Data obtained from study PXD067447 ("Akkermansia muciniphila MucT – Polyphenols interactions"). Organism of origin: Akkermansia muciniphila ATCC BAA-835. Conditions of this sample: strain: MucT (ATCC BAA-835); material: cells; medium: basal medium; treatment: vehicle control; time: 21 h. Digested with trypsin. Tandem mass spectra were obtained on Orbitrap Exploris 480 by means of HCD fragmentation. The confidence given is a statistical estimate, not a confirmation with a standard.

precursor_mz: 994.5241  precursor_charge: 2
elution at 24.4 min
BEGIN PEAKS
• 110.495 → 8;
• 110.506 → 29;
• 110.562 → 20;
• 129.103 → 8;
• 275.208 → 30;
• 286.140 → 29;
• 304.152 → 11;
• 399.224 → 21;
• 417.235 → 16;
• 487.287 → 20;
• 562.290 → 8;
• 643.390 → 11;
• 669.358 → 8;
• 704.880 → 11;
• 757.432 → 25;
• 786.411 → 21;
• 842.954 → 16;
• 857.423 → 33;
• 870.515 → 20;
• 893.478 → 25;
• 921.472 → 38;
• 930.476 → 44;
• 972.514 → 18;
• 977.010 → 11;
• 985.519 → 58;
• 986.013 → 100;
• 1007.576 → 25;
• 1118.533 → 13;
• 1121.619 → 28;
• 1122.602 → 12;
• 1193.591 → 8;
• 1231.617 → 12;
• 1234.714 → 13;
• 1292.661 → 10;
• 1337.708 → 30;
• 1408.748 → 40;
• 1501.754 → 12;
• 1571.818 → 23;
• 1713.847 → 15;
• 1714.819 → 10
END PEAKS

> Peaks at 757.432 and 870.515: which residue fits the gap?
The interval measures 113.083 and matches leucine or isoleucine (L/I), residue mass 113.084.

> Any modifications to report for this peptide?
No, none to report.

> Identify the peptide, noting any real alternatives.
- TTTLYACLNHINRPDKK 99%

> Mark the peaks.
| m/z | ion |
|---|---|
| 275.208 | y2 |
| 487.287 | y4 |
| 643.390 | y5 |
| 757.432 | y6 |
| 870.515 | y7 |
| 1007.576 | y8 |
| 1121.619 | y9 |
| 1234.714 | y10 |
| 1337.708 | y11 |
| 669.358 | y11^2 |
| 1408.748 | y12 |
| 704.880 | y12^2 |
| 1571.818 | y13 |
| 786.411 | y13^2 |
| 842.954 | y14^2 |
| 893.478 | y15^2 |
| 304.152 | b3 |
| 417.235 | b4 |
| 1118.533 | b10 |
| 1231.617 | b11 |
| 1501.754 | b13 |
| 1713.847 | b15 |
| 857.423 | b15^2 |
| 921.472 | b16^2 |
| 129.103 | y1-H2O |
| 286.140 | b3-H2O |
| 399.224 | b4-H2O |
| 562.290 | b5-H2O |
| 985.519 | prec-H2O^2 |
| 986.013 | prec-NH3^2 |

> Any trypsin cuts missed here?
After K16; 1 in total.

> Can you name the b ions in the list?
b3, b4, b10, b11, b13, b15 and b16.